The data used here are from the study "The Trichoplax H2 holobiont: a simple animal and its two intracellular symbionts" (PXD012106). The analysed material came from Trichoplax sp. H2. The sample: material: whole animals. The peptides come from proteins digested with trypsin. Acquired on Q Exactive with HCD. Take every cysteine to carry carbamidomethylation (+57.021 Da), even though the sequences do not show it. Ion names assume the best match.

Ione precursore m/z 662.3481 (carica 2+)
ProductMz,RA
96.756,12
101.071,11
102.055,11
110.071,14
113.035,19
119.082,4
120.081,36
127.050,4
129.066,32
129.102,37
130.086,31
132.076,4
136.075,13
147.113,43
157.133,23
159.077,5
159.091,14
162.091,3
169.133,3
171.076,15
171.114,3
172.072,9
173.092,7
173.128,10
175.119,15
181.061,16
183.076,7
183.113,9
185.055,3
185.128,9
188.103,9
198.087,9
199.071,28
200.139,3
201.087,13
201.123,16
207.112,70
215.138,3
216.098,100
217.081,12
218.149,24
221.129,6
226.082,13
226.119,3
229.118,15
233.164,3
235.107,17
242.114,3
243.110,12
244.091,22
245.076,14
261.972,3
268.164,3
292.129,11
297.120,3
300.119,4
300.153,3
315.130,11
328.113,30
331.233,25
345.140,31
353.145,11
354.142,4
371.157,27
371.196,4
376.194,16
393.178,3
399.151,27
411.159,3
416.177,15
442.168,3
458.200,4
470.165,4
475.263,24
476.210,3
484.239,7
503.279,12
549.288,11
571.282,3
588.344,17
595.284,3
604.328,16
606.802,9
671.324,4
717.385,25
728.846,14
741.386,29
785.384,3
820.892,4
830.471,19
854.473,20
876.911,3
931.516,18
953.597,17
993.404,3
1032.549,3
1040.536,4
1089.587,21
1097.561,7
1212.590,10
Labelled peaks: {"175.119": "y1", "376.194": "y3", "475.263": "y4", "588.344": "y5", "717.385": "y6", "830.471": "y7", "931.516": "y8", "1032.549": "y9", "1089.587": "y10", "235.107": "b2", "292.129": "b3", "393.178": "b4", "476.210": "b5-H2O", "207.112": "a2", "102.055": "Imm-E", "120.081": "Imm-F"}
Likeliest peptide: SFGTTLEIVSNR (prob. 99%)
PTMs: none
Explained intensity: 23%
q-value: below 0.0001
Protein: Eukaryotic peptide chain release factor subunit 1 (TRIADDRAFT_33020, B3SBY1)
Protein positions: 383-394
Measured neutral mass: 1322.682 Da